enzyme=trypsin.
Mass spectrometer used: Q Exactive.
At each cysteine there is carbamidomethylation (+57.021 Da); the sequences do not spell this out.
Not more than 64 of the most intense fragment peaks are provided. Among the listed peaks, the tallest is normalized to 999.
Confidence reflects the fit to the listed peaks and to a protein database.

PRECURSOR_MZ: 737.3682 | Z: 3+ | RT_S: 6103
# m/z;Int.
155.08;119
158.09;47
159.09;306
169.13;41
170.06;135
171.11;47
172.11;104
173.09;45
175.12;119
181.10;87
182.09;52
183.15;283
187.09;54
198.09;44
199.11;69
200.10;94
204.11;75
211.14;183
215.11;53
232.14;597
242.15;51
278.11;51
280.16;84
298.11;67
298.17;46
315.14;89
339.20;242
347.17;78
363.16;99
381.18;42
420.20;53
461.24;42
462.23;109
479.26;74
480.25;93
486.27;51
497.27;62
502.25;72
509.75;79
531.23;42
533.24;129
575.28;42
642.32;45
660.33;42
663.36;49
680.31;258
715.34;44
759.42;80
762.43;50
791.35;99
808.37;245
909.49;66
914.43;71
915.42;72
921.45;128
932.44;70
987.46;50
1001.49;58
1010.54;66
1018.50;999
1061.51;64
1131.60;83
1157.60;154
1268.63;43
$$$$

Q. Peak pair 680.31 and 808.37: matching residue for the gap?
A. The difference is 128.06, which corresponds to glutamine (Q), residue mass 128.06.

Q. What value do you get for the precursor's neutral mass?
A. Mass (neutral) 2209.083 Da, computed as (m/z − 1.00728) × 3.

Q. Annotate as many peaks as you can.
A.
1018.50 → y8
232.14 → y2
159.09 → Imm-W
183.15 → int(LP-CO)
680.31 → y5
808.37 → y6
339.20 → int(PLQ)
211.14 → int(LP)
533.24 → y4
921.45 → y7
175.12 → y1
172.11 → a2
791.35 → y6-NH3
200.10 → b2
480.25 → b5-NH3
181.10 → int(PT-H2O)
280.16 → int(PTV-H2O)
1131.60 → y9
509.75 → y8^2
347.17 → y3
479.26 → b5-H2O
915.42 → b9-NH3
914.43 → b9-H2O
932.44 → b9
199.11 → int(PT)
1061.51 → b10-H2O
497.27 → b5
1001.49 → y8-NH3
215.11 → y2-NH3
182.09 → b2-H2O
242.15 → int(LQ)
278.11 → int(YN)
486.27 → int(PLQF)
158.09 → y1-NH3
171.11 → int(PT-CO)
298.17 → int(PTV)
642.32 → b6-H2O
381.18 → b4-NH3
660.33 → b6
461.24 → int(PTVY)
575.28 → int(PTVYN)

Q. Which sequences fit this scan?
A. QAPTVYNTGFLPLQFWDGR (confidence 99%)